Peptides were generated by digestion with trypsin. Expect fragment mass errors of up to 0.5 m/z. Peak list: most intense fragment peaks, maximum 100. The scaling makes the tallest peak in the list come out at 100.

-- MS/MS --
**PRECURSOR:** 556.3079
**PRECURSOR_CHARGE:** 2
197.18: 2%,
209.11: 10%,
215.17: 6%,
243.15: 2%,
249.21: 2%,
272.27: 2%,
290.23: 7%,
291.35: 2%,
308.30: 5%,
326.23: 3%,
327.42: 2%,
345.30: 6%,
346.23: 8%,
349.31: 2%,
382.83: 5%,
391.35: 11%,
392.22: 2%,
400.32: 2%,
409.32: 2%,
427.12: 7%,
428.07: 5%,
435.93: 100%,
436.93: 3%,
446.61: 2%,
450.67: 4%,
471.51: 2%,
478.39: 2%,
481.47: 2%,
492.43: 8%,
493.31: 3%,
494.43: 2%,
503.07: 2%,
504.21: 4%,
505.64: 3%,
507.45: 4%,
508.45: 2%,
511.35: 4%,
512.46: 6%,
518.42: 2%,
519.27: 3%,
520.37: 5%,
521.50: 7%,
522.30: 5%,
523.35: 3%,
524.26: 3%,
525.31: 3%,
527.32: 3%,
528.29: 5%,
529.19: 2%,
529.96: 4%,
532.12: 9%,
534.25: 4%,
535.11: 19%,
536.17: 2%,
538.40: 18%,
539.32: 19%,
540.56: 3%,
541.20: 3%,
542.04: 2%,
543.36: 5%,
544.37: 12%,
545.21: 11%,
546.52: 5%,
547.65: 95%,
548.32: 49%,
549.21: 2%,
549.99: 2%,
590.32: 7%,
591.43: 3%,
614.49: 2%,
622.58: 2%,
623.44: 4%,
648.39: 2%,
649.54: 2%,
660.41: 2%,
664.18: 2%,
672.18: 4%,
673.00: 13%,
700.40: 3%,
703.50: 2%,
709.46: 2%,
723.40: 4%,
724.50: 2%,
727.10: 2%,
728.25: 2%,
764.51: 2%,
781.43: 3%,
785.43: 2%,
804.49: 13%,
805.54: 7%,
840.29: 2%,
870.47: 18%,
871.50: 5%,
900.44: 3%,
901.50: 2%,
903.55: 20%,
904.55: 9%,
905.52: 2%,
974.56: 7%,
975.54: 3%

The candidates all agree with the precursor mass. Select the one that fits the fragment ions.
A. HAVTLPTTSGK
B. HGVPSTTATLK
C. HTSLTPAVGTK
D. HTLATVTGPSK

Option: A; peptide: HAVTLPTTSGK. Totals of matched b and y ions: 12 for A, 6 for B, 5 for C and 8 for D.

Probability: 0.99
Fragment ions:
590.32 → y6+
703.50 → y7+
804.49 → y8+
903.55 → y9+
974.56 → y10+
209.11 → b2+
308.30 → b3+
290.23 → b3-H2O+
391.35 → b4-H2O+
504.21 → b5-H2O+
547.65 → precursor-H2O++
805.54 → y8+ M+1
904.55 → y9+ M+1
975.54 → y10+ M+1